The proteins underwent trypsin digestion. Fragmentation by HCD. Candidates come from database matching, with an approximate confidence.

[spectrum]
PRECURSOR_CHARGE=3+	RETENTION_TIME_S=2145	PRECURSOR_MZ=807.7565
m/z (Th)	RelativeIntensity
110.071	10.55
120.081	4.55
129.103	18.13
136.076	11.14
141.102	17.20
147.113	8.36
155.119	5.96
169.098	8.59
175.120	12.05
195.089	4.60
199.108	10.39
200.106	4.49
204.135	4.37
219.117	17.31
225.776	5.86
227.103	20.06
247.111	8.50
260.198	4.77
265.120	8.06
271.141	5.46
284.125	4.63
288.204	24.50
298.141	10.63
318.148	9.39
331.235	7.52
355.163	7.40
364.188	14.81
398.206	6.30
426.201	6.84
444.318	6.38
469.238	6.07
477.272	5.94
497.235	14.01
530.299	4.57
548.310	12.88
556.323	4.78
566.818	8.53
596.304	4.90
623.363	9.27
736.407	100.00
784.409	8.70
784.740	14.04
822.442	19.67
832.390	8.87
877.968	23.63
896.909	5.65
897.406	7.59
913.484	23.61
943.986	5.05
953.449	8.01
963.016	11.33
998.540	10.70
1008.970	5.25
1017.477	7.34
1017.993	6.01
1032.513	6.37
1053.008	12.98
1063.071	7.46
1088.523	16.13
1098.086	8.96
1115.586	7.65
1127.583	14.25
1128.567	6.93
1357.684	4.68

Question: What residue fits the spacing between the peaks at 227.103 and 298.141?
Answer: Spacing 71.038 -> alanine (A), residue mass 71.037.

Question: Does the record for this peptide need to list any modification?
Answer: No modifications to list.

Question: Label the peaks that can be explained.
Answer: 175.120 is y1; 556.323 is y6; 566.818 is y11^2+; 623.363 is y12^2+; 736.407 is y14^2+; 877.968 is y17^2+; 913.484 is y18^2+; 963.016 is y19^2+; 998.540 is y20^2+; 1098.086 is y23^2+; 227.103 is b2; 298.141 is b3; 355.163 is b4; 426.201 is b5; 497.235 is b6; 596.304 is b7; 199.108 is a2; 398.206 is a5; 141.102 is int(AP-CO); 169.098 is int(AP); 200.106 is int(AGA); 271.141 is int(AGAA); 284.125 is int(PAD)

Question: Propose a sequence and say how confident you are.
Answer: PEAGAAVAPADPELPPPREPVGGAR 0.99